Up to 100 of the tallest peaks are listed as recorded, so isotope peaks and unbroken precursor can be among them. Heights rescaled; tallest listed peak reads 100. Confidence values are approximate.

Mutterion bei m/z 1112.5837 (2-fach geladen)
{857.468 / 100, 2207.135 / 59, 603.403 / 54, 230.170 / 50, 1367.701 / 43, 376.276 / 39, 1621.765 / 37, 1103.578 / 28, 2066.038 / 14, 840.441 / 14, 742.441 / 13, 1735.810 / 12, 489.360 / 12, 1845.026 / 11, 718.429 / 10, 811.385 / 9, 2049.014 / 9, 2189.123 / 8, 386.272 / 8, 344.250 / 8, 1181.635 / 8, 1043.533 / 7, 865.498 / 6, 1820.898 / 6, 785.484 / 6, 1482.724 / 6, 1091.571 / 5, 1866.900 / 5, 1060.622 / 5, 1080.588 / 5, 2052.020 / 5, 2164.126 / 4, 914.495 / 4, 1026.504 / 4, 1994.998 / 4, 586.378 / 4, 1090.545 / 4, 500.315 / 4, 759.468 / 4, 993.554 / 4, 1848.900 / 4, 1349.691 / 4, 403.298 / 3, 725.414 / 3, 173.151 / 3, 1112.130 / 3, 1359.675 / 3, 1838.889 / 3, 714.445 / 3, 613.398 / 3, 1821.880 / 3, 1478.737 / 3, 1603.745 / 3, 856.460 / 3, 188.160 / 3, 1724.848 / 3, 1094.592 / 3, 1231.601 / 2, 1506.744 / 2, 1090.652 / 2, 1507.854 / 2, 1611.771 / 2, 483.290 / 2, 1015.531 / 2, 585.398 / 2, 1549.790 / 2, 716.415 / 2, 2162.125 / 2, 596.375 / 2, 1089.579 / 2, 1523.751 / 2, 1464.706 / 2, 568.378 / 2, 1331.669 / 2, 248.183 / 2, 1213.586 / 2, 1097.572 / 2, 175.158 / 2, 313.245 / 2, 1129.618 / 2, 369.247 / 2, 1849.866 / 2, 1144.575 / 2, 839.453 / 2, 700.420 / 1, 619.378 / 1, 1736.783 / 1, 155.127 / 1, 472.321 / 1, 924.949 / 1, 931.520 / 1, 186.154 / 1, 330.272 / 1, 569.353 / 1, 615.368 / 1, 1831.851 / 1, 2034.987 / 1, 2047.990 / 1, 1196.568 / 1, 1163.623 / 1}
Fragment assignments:
mz,ion
857.468,b(5)
603.403,y(3)
230.170,cleaved tag
1367.701,y(10)
376.276,y(1)
1621.765,b(12)
1103.578,precursor-H2O 2+
840.441,b(5)-NH3
742.441,b(4)
1735.810,b(13)
489.360,y(2)
718.429,y(4)
811.385,b(12) 2+
386.272,b(1)
1181.635,y(8)
1043.533,b(7)
865.498,y(5)
1820.898,y(14)-H2O
1482.724,y(11)
1080.588,y(7)
914.495,b(6)
1026.504,b(7)-NH3
586.378,y(3)-NH3
500.315,b(2)
993.554,y(6)
1848.900,b(14)
1349.691,y(10)-H2O
725.414,b(4)-NH3
1359.675,b(10)
1838.889,y(14)
714.445,a(4)
613.398,b(3)
1478.737,a(11)
1603.745,b(12)-H2O
1724.848,y(13)
1231.601,b(9)
1506.744,b(11)
1611.771,y(12)
483.290,b(2)-NH3
1015.531,a(7)
585.398,a(3)
596.375,b(3)-NH3
1464.706,y(11)-H2O
1331.669,a(10)
1144.575,b(8)
839.453,b(5)-H2O
700.420,y(4)-H2O
472.321,a(2)
924.949,b(14) 2+
1831.851,b(14)-NH3
1163.623,y(8)-H2O
Match: [+229.1629]-RNLEDGETSQFDNLK[+229.1629] 0.99
Theoretical neutral mass: 2223.1537 Da
Precursor mass error: -0.4 ppm
Backbone bonds with an ion: 14 of 14
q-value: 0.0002
From protein: Glutamate--tRNA ligase (gltX, P67021)
Taxon: Staphylococcus aureus

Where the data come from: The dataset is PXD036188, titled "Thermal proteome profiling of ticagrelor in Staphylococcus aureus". Species: Staphylococcus aureus. Recorded for this sample: tmt mix: ticagrelor doses and temperatures (2D thermal proteome profiling). The enzyme used for digestion was trypsin. Spectra from Q Exactive.